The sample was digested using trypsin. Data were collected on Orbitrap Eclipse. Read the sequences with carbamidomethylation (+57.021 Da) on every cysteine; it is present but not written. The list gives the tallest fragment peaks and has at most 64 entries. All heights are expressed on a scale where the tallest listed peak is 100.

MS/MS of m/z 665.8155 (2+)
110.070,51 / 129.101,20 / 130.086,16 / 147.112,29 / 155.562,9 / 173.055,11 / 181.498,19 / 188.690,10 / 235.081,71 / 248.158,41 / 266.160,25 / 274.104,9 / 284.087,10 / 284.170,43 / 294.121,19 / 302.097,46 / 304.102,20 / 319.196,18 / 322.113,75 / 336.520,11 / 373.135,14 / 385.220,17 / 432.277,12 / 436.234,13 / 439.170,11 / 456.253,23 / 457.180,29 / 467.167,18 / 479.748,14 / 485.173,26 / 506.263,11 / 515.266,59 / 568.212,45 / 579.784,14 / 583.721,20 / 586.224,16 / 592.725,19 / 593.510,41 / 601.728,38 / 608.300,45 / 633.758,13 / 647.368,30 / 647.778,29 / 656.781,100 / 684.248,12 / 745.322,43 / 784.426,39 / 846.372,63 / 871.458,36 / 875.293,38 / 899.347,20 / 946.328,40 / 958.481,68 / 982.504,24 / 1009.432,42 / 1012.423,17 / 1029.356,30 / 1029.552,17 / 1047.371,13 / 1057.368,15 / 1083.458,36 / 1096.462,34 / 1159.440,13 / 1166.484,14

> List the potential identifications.
DGEASSHSQLATK
Assignment confidence: very high

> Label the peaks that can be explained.
imm(H): 110.070
y1-H2O: 129.101
y1-NH3: 130.086
y1: 147.112
b2: 173.055
y2: 248.158
a3: 274.104
b3-H2O: 284.087
b3: 302.097
y3: 319.196
b4: 373.135
y4: 432.277
y8(2+): 436.234
y9(2+): 479.748
y10-H2O(2+): 506.263
y10(2+): 515.266
y11(2+): 579.784
y12(2+): 608.300
y6: 647.368
b7: 684.248
y7: 784.426
y8: 871.458
b9: 899.347
y9: 958.481
b10: 1012.423
b11: 1083.458
b12-H2O: 1166.484